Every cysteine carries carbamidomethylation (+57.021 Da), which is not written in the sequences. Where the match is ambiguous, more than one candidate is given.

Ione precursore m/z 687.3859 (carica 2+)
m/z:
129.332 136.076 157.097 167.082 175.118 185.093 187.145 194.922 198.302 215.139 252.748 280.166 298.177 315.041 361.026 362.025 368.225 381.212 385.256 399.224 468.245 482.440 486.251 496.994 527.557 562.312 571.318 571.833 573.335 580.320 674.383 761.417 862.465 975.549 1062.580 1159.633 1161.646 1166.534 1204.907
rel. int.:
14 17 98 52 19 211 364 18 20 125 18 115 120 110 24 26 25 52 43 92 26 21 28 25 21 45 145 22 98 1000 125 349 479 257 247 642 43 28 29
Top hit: TIPSLTSTSTPLR - secure, 99%
Modifications: none
Monoisotopic mass: 1372.7562 Da
Share of listed intensity explained: 89%
Bond coverage: 9 of 12
Protein: Ubiquitin carboxyl-terminal hydrolase 37 (USP37, Q86T82)
Protein positions: 182-194
Organism: Homo sapiens
Measured neutral mass: 1372.757 Da
Order not shown by the fragments: T1-I2, S9-T10, P11-L12
Fragment annotation: 157.097 [int. PS-CO] | 167.082 [int. PS-H2O] | 175.118 [y1] | 185.093 [int. PS] | 187.145 [a2] | 215.139 [b2] | 280.166 [int. IPS-H2O] | 298.177 [int. IPS] | 381.212 [y7++] | 385.256 [y3] | 399.224 [b4] | 571.318 [y11-H2O++] | 573.335 [y5] | 580.320 [y11++] | 674.383 [y6] | 761.417 [y7] | 862.465 [y8] | 975.549 [y9] | 1062.580 [y10] | 1159.633 [y11]

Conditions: The sample was taken from Homo sapiens. Digest: trypsin. How were the ions fragmented? By HCD.